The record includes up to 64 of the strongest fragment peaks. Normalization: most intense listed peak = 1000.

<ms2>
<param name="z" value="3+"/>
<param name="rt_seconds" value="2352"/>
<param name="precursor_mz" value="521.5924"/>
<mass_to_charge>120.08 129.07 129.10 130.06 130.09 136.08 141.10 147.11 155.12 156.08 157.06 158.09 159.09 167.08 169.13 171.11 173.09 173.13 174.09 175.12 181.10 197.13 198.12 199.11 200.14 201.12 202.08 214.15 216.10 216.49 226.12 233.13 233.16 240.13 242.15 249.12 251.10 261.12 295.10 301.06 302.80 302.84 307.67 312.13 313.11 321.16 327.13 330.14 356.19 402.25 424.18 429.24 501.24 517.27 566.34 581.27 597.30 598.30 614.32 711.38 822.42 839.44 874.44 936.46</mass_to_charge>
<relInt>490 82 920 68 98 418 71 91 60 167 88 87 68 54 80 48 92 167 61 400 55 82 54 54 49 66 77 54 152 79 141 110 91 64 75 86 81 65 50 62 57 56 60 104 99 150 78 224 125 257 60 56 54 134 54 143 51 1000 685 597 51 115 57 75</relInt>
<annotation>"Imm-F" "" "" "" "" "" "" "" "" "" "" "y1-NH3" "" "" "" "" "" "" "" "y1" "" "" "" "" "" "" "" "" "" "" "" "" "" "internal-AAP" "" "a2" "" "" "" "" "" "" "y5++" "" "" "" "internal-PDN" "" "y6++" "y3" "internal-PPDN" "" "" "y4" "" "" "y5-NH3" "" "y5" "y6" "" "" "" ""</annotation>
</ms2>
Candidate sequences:
- FEKSSMAAPPDNLR, 90%
Elemental formula: C67H107N19O22S
Calculated mass: 1561.7559 Da
Bonds covered: 5 of 13
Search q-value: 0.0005

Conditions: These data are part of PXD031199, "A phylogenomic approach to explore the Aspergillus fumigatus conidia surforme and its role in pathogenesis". The sample: material: conidial surface peptides (trypsin shaving); medium: potato dextrose agar. For digestion, trypsin was used. Data acquired on Q Exactive HF.